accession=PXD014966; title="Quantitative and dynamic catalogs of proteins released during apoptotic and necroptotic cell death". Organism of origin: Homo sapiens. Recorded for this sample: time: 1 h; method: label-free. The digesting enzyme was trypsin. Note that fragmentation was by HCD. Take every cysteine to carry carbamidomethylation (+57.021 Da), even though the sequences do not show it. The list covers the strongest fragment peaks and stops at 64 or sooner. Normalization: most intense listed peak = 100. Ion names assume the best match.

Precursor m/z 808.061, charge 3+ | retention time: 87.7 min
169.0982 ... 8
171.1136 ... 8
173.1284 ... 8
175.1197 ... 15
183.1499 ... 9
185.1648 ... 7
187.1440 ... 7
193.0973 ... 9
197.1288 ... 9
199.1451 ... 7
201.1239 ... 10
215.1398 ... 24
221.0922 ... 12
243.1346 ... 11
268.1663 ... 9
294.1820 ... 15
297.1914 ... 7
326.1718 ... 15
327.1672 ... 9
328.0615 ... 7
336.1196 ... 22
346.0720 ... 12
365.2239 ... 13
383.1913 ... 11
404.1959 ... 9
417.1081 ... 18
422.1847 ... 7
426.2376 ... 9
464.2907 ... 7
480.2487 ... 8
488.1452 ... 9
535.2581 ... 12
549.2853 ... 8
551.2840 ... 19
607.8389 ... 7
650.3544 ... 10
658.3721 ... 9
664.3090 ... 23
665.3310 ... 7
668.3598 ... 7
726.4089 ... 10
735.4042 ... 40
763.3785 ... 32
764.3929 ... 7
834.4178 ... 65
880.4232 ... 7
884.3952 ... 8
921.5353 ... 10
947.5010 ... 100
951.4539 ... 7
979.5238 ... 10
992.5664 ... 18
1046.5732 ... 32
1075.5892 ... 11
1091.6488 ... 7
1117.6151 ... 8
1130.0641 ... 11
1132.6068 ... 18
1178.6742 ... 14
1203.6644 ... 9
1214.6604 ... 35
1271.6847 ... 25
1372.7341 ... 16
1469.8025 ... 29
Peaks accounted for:
m/z 294.1820: y2
m/z 365.2239: y3
m/z 464.2907: y4
m/z 268.1663: y5(2+)
m/z 921.5353: y8
m/z 992.5664: y9
m/z 1091.6488: y10
m/z 1178.6742: y11
m/z 658.3721: y12(2+)
m/z 1372.7341: y13
m/z 1469.8025: y14
m/z 735.4042: y14(2+)
m/z 979.5238: y19(2+)
m/z 1130.0641: y22(2+)
m/z 221.0922: b2
m/z 336.1196: b3
m/z 726.4089: y14-H2O(2+)
m/z 193.0973: a2
m/z 549.2853: int. PGHSVA
Top candidate: YGDESSNSLPGHSVALCLAVAFK
How sure: 0.99
Elemental formula: C106H164N28O35S; Calculated mass: 2421.1635 Da; Intensity explained: 28%; Backbone bonds with an ion: 15 of 22; Protein: Nuclear cap-binding protein subunit 1 (NCBP1, Q09161); Location: 487-509; Species: Homo sapiens; Precursor neutral mass: 2421.161 Da